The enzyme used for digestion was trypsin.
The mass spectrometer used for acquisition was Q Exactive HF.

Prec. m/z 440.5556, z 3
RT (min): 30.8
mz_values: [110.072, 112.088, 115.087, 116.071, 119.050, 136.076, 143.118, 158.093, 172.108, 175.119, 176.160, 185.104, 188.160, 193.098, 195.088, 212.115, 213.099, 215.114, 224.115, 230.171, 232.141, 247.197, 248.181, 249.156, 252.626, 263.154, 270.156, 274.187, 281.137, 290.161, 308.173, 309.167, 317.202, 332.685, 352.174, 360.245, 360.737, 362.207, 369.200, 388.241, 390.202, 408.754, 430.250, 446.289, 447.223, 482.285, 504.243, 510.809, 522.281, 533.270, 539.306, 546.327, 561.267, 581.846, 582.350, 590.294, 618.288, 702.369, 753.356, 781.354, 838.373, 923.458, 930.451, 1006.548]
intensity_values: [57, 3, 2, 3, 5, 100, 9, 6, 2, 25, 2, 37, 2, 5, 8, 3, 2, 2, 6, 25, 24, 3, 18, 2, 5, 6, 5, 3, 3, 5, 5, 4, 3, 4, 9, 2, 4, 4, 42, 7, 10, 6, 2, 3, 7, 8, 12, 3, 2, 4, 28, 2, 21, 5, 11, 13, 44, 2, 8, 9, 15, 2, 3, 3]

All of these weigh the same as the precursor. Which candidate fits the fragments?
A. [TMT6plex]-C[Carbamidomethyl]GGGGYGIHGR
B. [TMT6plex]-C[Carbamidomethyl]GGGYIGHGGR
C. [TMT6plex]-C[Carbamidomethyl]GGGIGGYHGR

Choice A ([TMT6plex]-C[Carbamidomethyl]GGGGYGIHGR).

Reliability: 0.99
Marked peaks: y1 175.119, y2 232.141, y3 369.200, y3++ 185.104, y4 482.285, y5 539.306, y5++ 270.156, y6 702.369, y10 930.451, b1 390.202, b2 447.223, b3 504.243, b4 561.267, b5 618.288, b6 781.354, b7 838.373, y1-NH3 158.093, y2-NH3 215.114, y3-NH3 352.174, y5-NH3 522.281, a1 362.207, a4 533.270, a5 590.294, a6 753.356, int HG 195.088, int GIH 308.173, imm(H) 110.072, imm(R-NH3) 112.088, imm(Y) 136.076, tag ion 230.171